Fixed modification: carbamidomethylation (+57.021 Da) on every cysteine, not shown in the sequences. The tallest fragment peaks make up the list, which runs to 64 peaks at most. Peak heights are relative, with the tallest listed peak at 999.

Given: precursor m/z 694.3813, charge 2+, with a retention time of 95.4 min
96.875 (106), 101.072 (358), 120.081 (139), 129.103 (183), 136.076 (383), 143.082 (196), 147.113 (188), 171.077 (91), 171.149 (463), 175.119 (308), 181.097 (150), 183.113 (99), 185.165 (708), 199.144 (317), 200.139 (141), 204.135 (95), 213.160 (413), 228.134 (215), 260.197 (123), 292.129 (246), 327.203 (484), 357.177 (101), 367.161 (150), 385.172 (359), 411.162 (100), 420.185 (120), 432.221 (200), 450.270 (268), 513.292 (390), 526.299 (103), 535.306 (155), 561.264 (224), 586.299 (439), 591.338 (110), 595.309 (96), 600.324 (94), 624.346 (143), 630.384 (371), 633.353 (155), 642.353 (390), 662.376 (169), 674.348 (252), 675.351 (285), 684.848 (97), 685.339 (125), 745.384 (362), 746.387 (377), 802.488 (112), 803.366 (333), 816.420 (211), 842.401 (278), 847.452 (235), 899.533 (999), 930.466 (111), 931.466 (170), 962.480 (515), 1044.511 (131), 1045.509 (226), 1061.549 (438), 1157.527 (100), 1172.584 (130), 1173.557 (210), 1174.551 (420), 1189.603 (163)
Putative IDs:
* VVQVDGQATTELK | highly likely, 90%
PTMs: none | Formula: C59H102N16O22 | Theoretical neutral mass: 1386.7355 Da | Precursor error: +9.1 ppm | Explained intensity: 28% | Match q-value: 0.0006
What each peak is:
y1+ 147.113
y2+ 260.197
y5+ 591.338
y6+ 662.376
y8+ 847.452
y9+ 962.480
y10+ 1061.549
y11+ 1189.603
y11++ 595.309
b2+ 199.144
b3+ 327.203
y1-H2O+ 129.103
y11-NH3+ 1172.584
y11-H2O++ 586.299
a2+ 171.149
Imm-Q 101.072
Another precursor seems to contribute: LVENNAALEAADR, charge 2, m/z 693.36; its peaks: y1+ 175.119, b2+ 213.160, y4+ 432.221, y5+ 561.264, y6+ 674.348, y7+ 745.384, y8+ 816.420, y9+ 930.466, y10+ 1044.511, y11+ 1173.557

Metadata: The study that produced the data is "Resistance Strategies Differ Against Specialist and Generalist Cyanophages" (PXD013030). Enzymatic digestion was performed using trypsin. Acquisition: HCD on Q Exactive.